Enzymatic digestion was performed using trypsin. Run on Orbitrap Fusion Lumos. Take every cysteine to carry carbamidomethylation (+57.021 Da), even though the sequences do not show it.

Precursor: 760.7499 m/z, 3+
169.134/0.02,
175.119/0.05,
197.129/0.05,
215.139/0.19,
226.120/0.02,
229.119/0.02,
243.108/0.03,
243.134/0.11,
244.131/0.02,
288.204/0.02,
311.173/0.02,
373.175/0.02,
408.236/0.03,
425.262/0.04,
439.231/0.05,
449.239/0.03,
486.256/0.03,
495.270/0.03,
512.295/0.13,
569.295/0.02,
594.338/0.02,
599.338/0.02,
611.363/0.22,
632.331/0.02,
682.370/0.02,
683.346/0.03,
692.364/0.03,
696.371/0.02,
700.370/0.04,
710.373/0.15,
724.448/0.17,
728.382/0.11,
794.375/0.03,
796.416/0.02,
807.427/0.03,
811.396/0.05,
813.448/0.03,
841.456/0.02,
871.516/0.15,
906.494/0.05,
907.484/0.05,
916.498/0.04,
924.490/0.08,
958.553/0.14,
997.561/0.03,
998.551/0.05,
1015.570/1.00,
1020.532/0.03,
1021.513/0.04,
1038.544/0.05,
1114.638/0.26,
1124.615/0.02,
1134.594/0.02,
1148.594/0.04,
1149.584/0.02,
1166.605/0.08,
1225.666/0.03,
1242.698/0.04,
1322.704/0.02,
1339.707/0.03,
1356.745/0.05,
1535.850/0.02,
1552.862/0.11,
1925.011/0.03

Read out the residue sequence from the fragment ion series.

The precursor's neutral mass is 2279.228 Da, given m/z 760.7499 and charge 3+.

From a start of water plus a proton (19.018), the y ions read from the C-terminal end:
y1 175.119: +156.101 = R
y2 288.204: +113.085 = L/I
y3 425.262: +137.058 = H
y4 512.295: +87.033 = S
y5 611.363: +99.068 = V
y6 724.448: +113.085 = L/I
y7 871.516: +147.068 = F
y8 958.553: +87.037 = S
y9 1015.570: +57.017 = G
y10 1114.638: +99.068 = V
y11 1242.698: +128.060 = Q
y12 1356.745: +114.047 = N
y14 1552.862: +196.117 = maybe P + V; order not shown
y 1925.011: +372.149 = possibly W + W
Subtract the last y ion from the whole peptide (MH+): 355.22 = a gap, not read here

Reading the b ions from the N-terminus, with a proton (1.007) as the start:
b2 243.134: +242.127 = maybe E + L/I, or K + N; order not shown
b 599.338: +356.204 = a gap, not read here
b 728.382: +129.044 = E
b 1038.544: +310.162 = a gap, not read here
b 1166.605: +128.061 = Q
b 1322.704: +156.099 = maybe R, or G + V; order not shown

The complement of y 1925.011 lies 113.10 from b 243.134: L/I
The complement of y 1925.011 lies 243.11 from b 599.338: maybe D + K, or G + W; order not shown

What the steps support is [242.127 Da]L[243.11 Da]E[196.117 Da]NQVGSFLVSHLR; they leave the rest open. L = Leu or Ile.

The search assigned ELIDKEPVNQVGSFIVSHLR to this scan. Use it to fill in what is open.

Gap 242.127 -> EL (242.127)
Gap 243.11 -> DK (243.122)
Gap 196.117 -> PV (196.121)
Peptide mass: 2279.227 Da (calculated).

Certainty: 99%
Explained peaks: PV-CO internal 169.134, y1 175.119, PV internal 197.129, a2 215.139, ID internal 229.119, NQ internal 243.108, b2 243.134, DK internal 244.131, y2 288.204, PVN internal 311.173, DKE internal 373.175, y3-NH3 408.236, y3 425.262, PVNQ internal 439.231, IDKE internal 486.256, y4-NH3 495.270, y4 512.295, y5-NH3 594.338, b5 599.338, y5 611.363, b6-H2O 710.373, y6 724.448, b6 728.382, b7-H2O 807.427, y15^2 841.456, y7 871.516, b8-H2O 906.494, b8-NH3 907.484, y8 958.553, y9-H2O 997.561, y9-NH3 998.551, y9 1015.570, b9-H2O 1020.532, b9-NH3 1021.513, b9 1038.544, y10 1114.638, b10-H2O 1148.594, b10-NH3 1149.584, b10 1166.605, y11-NH3 1225.666, y11 1242.698, b12 1322.704, y12-NH3 1339.707, y12 1356.745, y14 1552.862, y17 1925.011